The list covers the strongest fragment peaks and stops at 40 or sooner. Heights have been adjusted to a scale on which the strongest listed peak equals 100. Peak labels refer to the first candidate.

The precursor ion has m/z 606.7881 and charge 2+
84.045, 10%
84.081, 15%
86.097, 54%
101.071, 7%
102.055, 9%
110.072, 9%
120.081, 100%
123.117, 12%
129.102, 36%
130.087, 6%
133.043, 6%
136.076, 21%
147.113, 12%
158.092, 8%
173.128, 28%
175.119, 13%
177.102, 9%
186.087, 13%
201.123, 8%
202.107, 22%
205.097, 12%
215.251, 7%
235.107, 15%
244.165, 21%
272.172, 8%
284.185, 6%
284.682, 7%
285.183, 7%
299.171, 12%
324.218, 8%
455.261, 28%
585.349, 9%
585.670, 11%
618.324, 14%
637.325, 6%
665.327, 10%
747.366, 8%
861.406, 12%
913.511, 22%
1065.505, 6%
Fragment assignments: [(84.045, "immonium E-H2O"), (84.081, "immonium K-NH3"), (102.055, "immonium E"), (120.081, "immonium F"), (129.102, "y1-H2O"), (130.087, "y1-NH3"), (136.076, "immonium Y"), (147.113, "y1"), (177.102, "a2"), (205.097, "b2"), (244.165, "y2"), (455.261, "y4"), (618.324, "y5"), (747.366, "y6"), (861.406, "y7"), (1065.505, "y9")]
Call: FGFNEYPNPK, probability 0.99
Modified residues: none
Bonds covered: 8 of 9
Source protein: NADH:ubiquinone oxidoreductase complex I (Esi_0013_0187, D8LEE1)
Location: 384-393
Taxon: Ectocarpus siliculosus

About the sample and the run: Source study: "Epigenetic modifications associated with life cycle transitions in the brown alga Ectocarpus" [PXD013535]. Sample source (organism): Ectocarpus siliculosus. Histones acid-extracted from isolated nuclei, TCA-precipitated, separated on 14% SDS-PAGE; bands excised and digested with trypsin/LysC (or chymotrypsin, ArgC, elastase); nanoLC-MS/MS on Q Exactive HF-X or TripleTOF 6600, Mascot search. The sample: strain: Ec32; material: histones from isolated nuclei; extract: acid-extracted histones, SDS-PAGE gel band, protease digest. enzyme=trypsin. Fragmentation: HCD; instrument: Q Exactive HF-X.